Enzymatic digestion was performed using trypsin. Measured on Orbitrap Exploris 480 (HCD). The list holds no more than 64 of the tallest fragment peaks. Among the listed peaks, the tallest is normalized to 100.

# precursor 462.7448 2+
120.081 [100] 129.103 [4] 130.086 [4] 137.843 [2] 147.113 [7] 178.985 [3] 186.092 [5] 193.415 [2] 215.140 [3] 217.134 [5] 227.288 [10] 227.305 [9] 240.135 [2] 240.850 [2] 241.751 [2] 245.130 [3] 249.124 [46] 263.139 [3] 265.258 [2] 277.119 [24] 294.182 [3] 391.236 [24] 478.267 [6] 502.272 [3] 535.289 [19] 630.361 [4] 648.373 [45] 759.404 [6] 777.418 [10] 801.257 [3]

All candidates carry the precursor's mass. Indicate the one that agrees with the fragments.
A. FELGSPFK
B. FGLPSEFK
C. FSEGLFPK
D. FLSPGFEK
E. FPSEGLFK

A = FELGSPFK.

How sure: 99%
Marked peaks:
* 120.081 = immonium F
* 129.103 = y1-H2O
* 130.086 = y1-NH3
* 147.113 = y1
* 217.134 = internal-PF-CO
* 245.130 = internal-PF
* 249.124 = a2
* 277.119 = b2
* 294.182 = y2
* 391.236 = y3
* 478.267 = y4
* 535.289 = y5
* 630.361 = y6-H2O
* 648.373 = y6
* 759.404 = y7-H2O
* 777.418 = y7